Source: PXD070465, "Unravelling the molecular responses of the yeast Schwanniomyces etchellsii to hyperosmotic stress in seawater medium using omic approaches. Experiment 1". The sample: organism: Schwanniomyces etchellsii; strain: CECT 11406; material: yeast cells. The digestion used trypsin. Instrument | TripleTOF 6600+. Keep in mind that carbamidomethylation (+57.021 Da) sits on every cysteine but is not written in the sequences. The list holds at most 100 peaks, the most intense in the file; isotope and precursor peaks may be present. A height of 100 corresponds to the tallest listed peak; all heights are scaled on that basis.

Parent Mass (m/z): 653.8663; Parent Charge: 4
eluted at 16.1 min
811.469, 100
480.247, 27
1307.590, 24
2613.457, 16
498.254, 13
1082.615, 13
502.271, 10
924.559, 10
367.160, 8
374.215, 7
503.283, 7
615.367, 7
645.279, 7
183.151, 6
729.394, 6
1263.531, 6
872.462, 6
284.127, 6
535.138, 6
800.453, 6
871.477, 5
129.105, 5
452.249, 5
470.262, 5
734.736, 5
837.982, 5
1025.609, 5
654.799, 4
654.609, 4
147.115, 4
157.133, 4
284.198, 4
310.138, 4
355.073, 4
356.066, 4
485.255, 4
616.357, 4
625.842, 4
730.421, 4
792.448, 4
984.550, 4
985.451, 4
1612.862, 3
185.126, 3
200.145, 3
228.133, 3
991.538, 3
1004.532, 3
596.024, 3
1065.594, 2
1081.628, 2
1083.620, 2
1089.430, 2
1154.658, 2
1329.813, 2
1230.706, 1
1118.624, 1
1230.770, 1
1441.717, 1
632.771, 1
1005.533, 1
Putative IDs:
* LAVQHNKPICLEKPIAANLQQAR	good
Modifications: only the fixed ones
Precursor mass error: -0.8 ppm
Cleavages seen: 10 of 22
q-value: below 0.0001
Measured neutral mass: 2611.436 Da
Order taken from the database: L1-A2, Q4-K13, Q21-R23
Assigned peaks:
  374.215 y3
  502.271 y4
  615.367 y5
  729.394 y6
  800.453 y7
  871.477 y8
  984.550 y9
  1081.628 y10
  185.126 b2
  284.198 b3
  485.255 y4-NH3
  157.133 a2